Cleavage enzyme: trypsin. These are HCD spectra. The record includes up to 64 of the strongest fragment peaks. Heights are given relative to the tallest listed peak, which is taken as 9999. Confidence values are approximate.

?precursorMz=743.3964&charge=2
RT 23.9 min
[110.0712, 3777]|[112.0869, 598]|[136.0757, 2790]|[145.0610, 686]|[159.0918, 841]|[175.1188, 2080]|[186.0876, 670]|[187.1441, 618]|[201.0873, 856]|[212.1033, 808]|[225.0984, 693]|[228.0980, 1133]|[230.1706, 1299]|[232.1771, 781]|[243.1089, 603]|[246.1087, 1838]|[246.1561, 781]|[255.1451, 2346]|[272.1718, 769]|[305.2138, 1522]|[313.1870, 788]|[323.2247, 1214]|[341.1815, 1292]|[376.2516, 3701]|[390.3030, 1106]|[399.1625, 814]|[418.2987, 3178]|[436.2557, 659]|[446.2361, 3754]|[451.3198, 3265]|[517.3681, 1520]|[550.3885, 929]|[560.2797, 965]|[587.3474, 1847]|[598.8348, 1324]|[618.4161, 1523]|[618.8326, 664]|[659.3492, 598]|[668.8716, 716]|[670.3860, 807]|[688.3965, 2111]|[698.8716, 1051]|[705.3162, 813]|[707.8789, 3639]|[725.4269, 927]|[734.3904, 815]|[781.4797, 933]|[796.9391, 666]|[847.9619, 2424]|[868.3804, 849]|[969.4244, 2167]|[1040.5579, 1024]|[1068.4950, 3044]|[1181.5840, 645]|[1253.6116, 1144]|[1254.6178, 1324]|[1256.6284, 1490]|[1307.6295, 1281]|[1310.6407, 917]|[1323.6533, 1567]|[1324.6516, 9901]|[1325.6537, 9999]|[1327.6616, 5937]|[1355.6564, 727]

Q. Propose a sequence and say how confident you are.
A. [+304.2071]-LVTYGSDRAEA, 99%

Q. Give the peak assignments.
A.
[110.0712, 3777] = unassigned|[112.0869, 598] = imm R-NH3|[136.0757, 2790] = imm Y|[145.0610, 686] = unassigned|[159.0918, 841] = unassigned|[175.1188, 2080] = unassigned|[186.0876, 670] = unassigned|[187.1441, 618] = unassigned|[201.0873, 856] = y2-H2O+|[212.1033, 808] = unassigned|[225.0984, 693] = unassigned|[228.0980, 1133] = unassigned|[230.1706, 1299] = unassigned|[232.1771, 781] = unassigned|[243.1089, 603] = unassigned|[246.1087, 1838] = unassigned|[246.1561, 781] = unassigned|[255.1451, 2346] = unassigned|[272.1718, 769] = unassigned|[305.2138, 1522] = intact tag|[313.1870, 788] = unassigned|[323.2247, 1214] = unassigned|[341.1815, 1292] = unassigned|[376.2516, 3701] = unassigned|[390.3030, 1106] = a1+|[399.1625, 814] = unassigned|[418.2987, 3178] = b1+|[436.2557, 659] = unassigned|[446.2361, 3754] = y4+|[451.3198, 3265] = unassigned|[517.3681, 1520] = b2+|[550.3885, 929] = unassigned|[560.2797, 965] = unassigned|[587.3474, 1847] = unassigned|[598.8348, 1324] = b8++|[618.4161, 1523] = b3+|[618.8326, 664] = unassigned|[659.3492, 598] = unassigned|[668.8716, 716] = unassigned|[670.3860, 807] = unassigned|[688.3965, 2111] = unassigned|[698.8716, 1051] = b10++|[705.3162, 813] = y7+|[707.8789, 3639] = unassigned|[725.4269, 927] = unassigned|[734.3904, 815] = parent-H2O++|[781.4797, 933] = b4+|[796.9391, 666] = unassigned|[847.9619, 2424] = unassigned|[868.3804, 849] = y8+|[969.4244, 2167] = y9+|[1040.5579, 1024] = b7+|[1068.4950, 3044] = y10+|[1181.5840, 645] = unassigned|[1253.6116, 1144] = unassigned|[1254.6178, 1324] = unassigned|[1256.6284, 1490] = unassigned|[1307.6295, 1281] = unassigned|[1310.6407, 917] = unassigned|[1323.6533, 1567] = unassigned|[1324.6516, 9901] = unassigned|[1325.6537, 9999] = unassigned|[1327.6616, 5937] = unassigned|[1355.6564, 727] = unassigned

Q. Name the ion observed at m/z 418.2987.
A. The ion at m/z 418.2987 is b1+, corresponding to the first residue (L), charge 1+.